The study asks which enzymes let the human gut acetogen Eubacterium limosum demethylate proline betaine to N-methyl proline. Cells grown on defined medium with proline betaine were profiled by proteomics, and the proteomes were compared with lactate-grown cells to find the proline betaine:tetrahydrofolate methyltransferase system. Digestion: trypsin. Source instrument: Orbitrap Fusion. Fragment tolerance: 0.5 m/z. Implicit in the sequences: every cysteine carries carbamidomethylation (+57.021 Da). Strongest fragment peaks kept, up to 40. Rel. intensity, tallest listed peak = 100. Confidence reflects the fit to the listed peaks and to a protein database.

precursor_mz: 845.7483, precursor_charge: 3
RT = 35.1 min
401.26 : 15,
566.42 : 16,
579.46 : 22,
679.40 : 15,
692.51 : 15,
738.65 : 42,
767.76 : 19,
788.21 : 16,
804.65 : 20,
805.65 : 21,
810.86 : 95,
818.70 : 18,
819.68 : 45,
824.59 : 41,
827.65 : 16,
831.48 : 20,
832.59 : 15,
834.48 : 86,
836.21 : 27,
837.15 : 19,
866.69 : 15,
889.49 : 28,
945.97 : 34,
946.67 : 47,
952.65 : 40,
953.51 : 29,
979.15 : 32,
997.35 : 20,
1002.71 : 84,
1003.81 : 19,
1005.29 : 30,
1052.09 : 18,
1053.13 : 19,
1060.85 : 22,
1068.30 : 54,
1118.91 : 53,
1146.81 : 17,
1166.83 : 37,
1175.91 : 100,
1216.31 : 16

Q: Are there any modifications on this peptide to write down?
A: No, none to report.

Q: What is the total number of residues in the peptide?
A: Number of residues: 22.

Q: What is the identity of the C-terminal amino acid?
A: Arginine (R)

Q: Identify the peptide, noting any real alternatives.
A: NANTMIIDEGDHFGLSQLYQLR
Conf.: 99%

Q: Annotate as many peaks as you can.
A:
1175.91 y20^2
1002.71 y17^2
1068.30 y18^2
1118.91 y19^2
738.65 y12^2
945.97 y16^2
979.15 b18^2
889.49 y15^2 or y7-H2O
579.46 y4
1060.85 b19^2
767.76 y13^2
401.26 b4
692.51 y5

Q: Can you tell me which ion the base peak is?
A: Ion: y20^2. m/z: 1175.91. Corresponds to the last 20 residues (NTMIIDEGDHFGLSQLYQLR), charge 2+.